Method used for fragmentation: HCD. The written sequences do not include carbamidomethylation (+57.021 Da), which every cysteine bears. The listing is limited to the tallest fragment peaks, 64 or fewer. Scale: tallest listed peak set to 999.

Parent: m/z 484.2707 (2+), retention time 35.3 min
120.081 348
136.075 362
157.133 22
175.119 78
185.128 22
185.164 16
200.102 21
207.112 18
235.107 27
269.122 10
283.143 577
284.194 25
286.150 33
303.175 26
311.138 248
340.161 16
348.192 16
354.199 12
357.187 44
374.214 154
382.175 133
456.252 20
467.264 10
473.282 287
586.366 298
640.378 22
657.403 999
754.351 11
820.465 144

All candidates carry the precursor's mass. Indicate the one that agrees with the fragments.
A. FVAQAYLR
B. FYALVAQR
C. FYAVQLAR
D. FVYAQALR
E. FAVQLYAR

Choose B, FYALVAQR.

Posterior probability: 99%
Fragment ions: F immonium 120.08, Y immonium 136.08, internal-AL-CO 157.13, y1 175.12, internal-AL 185.13, internal-AQ 200.10, internal-YA-CO 207.11, internal-YA 235.11, a2 283.14, internal-ALV 284.19, y2-NH3 286.15, y2 303.18, b2 311.14, internal-YAL 348.19, y3-NH3 357.19, y3 374.21, b3 382.18, y4-NH3 456.25, y4 473.28, y5 586.37, y6-NH3 640.38, y6 657.40, y7 820.47